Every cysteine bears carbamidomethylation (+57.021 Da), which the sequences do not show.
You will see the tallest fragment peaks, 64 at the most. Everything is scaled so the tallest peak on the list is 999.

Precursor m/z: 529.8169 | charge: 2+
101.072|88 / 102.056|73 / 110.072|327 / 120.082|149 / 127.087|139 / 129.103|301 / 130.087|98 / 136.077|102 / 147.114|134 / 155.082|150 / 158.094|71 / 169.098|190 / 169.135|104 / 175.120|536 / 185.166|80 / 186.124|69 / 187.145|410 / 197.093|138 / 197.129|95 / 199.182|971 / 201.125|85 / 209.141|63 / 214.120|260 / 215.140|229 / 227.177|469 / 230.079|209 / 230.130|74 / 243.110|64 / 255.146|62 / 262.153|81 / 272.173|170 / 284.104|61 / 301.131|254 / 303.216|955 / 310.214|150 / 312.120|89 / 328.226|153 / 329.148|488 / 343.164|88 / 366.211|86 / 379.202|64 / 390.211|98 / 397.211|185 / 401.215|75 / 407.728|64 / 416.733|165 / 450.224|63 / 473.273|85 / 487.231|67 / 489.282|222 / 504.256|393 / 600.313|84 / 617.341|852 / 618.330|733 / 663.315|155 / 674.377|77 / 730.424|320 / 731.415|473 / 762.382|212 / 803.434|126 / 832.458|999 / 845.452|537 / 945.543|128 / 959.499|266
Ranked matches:
  LLTLEADKR (near certain)
Modified residues: none | Chemical formula: C46H83N13O15 | Theoretical neutral mass: 1057.6132 Da | Precursor mass error: +5.7 ppm | Share of listed intensity explained: 49% | Backbone bonds with an ion: 7 of 8 | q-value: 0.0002
Matched peaks:
imm(E) 102.056
y1-NH3 158.094
y1 175.120
int(LT-CO) 187.145
int(LT-H2O) 197.129
a2 199.182
int(LT) 215.140
b2 227.177
y2 303.216
b3-H2O 310.214
b3 328.226
y6(2+) 366.211
y3-NH3 401.215
y7-H2O(2+) 407.728
y7(2+) 416.733
y8(2+) 473.273
y4 489.282
y5-H2O 600.313
y5 618.330
y6 731.415
y7 832.458
y8 945.543
Apparently also in the isolation window: VNDILNQSR (2+), giving b2 214.120, y2 262.153, b3 329.148, y3 390.211, y4 504.256, y5 617.341, y6 730.424, y7 845.452, y8 959.499

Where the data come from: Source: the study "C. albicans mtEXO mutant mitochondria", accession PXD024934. Sample source (organism): Candida albicans. Conditions of this sample: material: isolated mitochondria; extract: FASP trypsin digest. Protease used: trypsin. MS/MS on LTQ Orbitrap Elite, fragmentation by HCD.